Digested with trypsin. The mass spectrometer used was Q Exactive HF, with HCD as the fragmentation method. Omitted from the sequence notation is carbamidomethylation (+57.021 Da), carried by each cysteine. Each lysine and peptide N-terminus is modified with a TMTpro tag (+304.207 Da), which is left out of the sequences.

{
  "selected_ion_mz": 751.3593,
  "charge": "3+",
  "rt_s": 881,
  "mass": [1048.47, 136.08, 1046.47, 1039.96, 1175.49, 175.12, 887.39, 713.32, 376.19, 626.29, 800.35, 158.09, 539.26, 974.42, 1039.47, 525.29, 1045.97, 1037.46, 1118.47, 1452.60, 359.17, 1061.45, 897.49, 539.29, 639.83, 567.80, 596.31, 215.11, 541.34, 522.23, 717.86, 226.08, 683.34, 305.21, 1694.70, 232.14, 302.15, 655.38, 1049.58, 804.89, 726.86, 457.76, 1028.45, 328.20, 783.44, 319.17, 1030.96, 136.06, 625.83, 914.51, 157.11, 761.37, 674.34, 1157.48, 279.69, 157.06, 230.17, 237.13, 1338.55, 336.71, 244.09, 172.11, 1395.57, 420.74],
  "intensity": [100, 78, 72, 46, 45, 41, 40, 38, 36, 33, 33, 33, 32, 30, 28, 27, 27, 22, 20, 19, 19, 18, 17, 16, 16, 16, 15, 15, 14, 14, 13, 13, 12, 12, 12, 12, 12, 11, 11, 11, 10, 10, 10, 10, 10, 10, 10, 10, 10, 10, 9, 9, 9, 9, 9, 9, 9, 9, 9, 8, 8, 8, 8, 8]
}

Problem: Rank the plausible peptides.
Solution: PRNQGGYGGSSSSSSYGSGR
Estimated confidence: 0.99

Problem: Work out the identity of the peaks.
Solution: 175.12 y(1), 232.14 y(2), 319.17 y(3), 376.19 y(4), 539.26 y(5), 626.29 y(6), 713.32 y(7), 800.35 y(8), 887.39 y(9), 974.42 y(10), 1061.45 y(11), 1118.47 y(12), 1175.49 y(13), 1338.55 y(14), 1395.57 y(15), 1452.60 y(16), 1694.70 y(18), 279.69 b(2)++, 336.71 b(3)++, 914.51 b(6), 457.76 b(6)++, 539.29 b(7)++, 567.80 b(8)++, 596.31 b(9)++, 639.83 b(10)++, 683.34 b(11)++, 726.86 b(12)++, 157.11 y(1)-H2O, 158.09 y(1)-NH3, 215.11 y(2)-NH3, 302.15 y(3)-NH3, 359.17 y(4)-NH3, 522.23 y(5)-NH3, 1157.48 y(13)-H2O, 541.34 b(2)-NH3, 655.38 b(3)-NH3, 328.20 b(3)-NH3++, 783.44 b(4)-NH3, 420.74 b(5)-NH3++, 897.49 b(6)-NH3, 674.34 b(11)-H2O++, 717.86 b(12)-H2O++, 761.37 b(13)-H2O++, 804.89 b(14)-H2O++, 1030.96 b(19)-NH3++, 136.08 immonium Y, 305.21 tag ion

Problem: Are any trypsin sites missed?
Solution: 1; cleavage was missed after R2.

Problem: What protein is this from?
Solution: Heterogeneous nuclear ribonucleoprotein A1 (Hnrnpa1, P49312), residues 299 to 318.

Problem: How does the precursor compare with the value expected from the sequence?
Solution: Against the calculated m/z of 751.3586, the error is +1.0 ppm.

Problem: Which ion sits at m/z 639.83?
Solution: That's b(10)++ at m/z 639.83, in other words the first 10 residues (PRNQGGYGGS), charge 2+.